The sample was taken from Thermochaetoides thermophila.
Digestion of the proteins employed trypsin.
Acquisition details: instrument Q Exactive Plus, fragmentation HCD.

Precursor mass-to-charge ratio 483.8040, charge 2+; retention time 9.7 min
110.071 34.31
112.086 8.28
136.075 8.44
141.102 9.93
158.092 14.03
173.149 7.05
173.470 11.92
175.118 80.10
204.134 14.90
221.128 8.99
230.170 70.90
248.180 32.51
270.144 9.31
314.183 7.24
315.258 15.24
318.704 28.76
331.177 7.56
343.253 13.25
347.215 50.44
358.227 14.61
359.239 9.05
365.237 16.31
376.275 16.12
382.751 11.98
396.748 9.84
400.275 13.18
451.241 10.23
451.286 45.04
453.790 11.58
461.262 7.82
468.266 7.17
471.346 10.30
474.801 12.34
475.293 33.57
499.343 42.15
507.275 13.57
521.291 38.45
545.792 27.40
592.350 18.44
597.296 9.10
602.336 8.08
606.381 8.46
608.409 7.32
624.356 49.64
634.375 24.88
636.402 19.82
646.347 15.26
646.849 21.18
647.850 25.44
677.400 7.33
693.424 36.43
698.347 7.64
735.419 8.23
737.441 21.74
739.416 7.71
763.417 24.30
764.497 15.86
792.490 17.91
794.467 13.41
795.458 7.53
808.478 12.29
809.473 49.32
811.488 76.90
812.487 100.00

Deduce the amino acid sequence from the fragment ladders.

The precursor is at m/z 483.8040, its charge is 2+, and its neutral mass is 965.593 Da.

With water plus a proton (19.018) as the starting point, the y ladder from the C-terminus reads:
y1 175.118: +156.100 = R
y ion 468.266: +293.148 = a gap that fits H + R (order open)
y ion 624.356: +156.090 = a gap that fits R, or G + V (order open)
Step from the final y ion to the whole peptide (MH+): 342.24 = L/I with the terminal +229.16

We read the b series from the N-terminus, starting from a proton (1.007):
b1 343.253: +342.246 = L/I with the terminal +229.16
b2 400.275: +57.022 = G
b3 499.343: +99.068 = V
b4 636.402: +137.059 = H
b5 693.424: +57.022 = G
b6 792.490: +99.066 = V
End of the b ladder to MH+ - H2O: 156.10 = R

Match = (tmt)-IGVHGVR, mass (calc.) = 965.597 Da. The mass differences alone cannot distinguish L from I.

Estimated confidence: 0.98
Annotation: [(175.118, "y1"), (468.266, "y4"), (624.356, "y6"), (343.253, "b1"), (400.275, "b2"), (499.343, "b3"), (636.402, "b4"), (318.704, "b4++"), (693.424, "b5"), (347.215, "b5++"), (792.490, "b6"), (396.748, "b6++"), (158.092, "y1-NH3"), (314.183, "y3-NH3"), (451.241, "y4-NH3"), (315.258, "a1"), (471.346, "a3"), (608.409, "a4"), (764.497, "a6"), (474.801, "precursor-H2O++"), (475.293, "precursor-NH3++"), (110.071, "imm H"), (112.086, "imm R-NH3"), (230.170, "intact tag")]